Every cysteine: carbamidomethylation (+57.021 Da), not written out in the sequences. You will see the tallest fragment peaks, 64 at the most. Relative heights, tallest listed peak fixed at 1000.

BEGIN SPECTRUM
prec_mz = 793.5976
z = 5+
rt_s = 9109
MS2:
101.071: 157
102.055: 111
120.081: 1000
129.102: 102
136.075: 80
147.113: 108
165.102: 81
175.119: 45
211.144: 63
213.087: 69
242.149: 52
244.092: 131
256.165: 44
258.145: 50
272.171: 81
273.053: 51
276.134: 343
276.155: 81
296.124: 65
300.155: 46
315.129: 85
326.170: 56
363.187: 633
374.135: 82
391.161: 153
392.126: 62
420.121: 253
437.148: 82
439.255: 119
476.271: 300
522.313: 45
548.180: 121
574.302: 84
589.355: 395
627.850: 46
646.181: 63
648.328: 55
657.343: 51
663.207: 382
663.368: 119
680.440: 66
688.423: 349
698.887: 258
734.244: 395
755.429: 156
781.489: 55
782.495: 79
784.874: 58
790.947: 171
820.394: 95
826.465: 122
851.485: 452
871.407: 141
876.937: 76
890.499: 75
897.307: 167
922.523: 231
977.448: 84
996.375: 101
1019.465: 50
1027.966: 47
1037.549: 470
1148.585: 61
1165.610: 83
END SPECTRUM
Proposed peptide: MKFDRGYISPYFINTSKGQKCEFQDAYVLLSEK selected as M+1 (85%)
Elemental formula: C180H272N44O53S2
Share of listed intensity explained: 57%
Source protein: 60 kDa heat shock protein, mitochondrial (HSPD1, P10809)
Protein's organism: Homo sapiens
Observed mass: 3962.952 Da (M+1 peak)
Fragment matches: y1 (147.113); y2 (276.155); y3 (363.187); y4 (476.271); y5 (589.355); y6 (688.423); y7 (851.485); y8 (922.523); y9 (1037.549); y10 (1165.610); y1-H2O (129.102); y2-H2O (258.145); y10-NH3 (1148.585); y10-H2O 2+ (574.302); y11-NH3 2+ (648.328); internal QD (244.092); internal FQ (276.134); internal QDA (315.129); internal FQD (391.161); internal CEF (437.148); Imm-Q (101.071); Imm-E (102.055); Imm-F (120.081); Imm-Y (136.075)

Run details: This one is from Homo sapiens. Experimental condition: method: strong cation exchange fractionation; extract: strong cation exchange peptide fraction; fraction: SCX fraction 5. Frag. method: HCD.